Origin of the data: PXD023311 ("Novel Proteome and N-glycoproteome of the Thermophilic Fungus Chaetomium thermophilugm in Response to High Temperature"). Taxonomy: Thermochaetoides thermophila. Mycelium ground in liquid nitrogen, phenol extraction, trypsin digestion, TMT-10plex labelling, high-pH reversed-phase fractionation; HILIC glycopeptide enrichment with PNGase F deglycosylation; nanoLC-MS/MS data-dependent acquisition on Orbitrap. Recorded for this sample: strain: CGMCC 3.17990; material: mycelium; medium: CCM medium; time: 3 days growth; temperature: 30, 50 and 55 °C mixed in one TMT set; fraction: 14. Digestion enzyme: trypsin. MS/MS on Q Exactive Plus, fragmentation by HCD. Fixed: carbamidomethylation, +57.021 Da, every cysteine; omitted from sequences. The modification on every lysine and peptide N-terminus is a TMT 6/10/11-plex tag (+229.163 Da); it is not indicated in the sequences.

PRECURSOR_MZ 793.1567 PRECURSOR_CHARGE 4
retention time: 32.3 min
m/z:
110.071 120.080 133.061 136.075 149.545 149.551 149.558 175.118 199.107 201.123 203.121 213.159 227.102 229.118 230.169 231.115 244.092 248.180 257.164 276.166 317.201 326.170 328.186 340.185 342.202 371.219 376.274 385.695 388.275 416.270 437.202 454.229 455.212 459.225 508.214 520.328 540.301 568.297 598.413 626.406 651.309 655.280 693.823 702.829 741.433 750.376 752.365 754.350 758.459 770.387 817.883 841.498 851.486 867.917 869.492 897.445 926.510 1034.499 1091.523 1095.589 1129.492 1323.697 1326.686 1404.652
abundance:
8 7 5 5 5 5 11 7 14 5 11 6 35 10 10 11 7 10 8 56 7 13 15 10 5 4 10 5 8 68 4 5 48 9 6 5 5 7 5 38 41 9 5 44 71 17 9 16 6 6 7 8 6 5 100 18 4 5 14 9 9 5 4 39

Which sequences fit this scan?
SVPLDQPELDLVMVPTDGHFVPYDTR
Posterior probability: 99%

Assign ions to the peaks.
m/z 869.492: b6
m/z 741.433: b5
m/z 416.270: b2
m/z 276.166: y2
m/z 455.212: int(PELD)
m/z 702.829: y12++
m/z 651.309: y5
m/z 1404.652: y12
m/z 626.406: b4
m/z 227.102: int(PE)
m/z 897.445: y7
m/z 750.376: y6
m/z 328.186: int(DLV)
m/z 1091.523: y9
m/z 199.107: int(PT)
m/z 326.170: int(PLD)
m/z 231.115: int(VM)
m/z 203.121: int(VM-CO)
m/z 229.118: int(LD)
m/z 340.185: int(PEL)
m/z 230.169: intact tag
m/z 752.365: y13++
m/z 655.280: int(PTDGHF)
m/z 459.225: int(DLVM)
m/z 1095.589: b8
m/z 388.275: a2
m/z 110.071: imm(H)
m/z 841.498: a6
m/z 120.080: imm(F)
m/z 244.092: int(DQ)
m/z 317.201: b1
m/z 568.297: int(PELDL)
m/z 817.883: y14++
m/z 175.118: y1
m/z 851.486: b6-H2O
m/z 213.159: int(LV)
m/z 508.214: int(PTDGH)
m/z 201.123: int(LD-CO)
m/z 1034.499: y8
m/z 598.413: a4
m/z 693.823: y12-H2O++
m/z 136.075: imm(Y)
m/z 342.202: int(LDL)
m/z 1323.697: b10
m/z 454.229: int(PLDQ)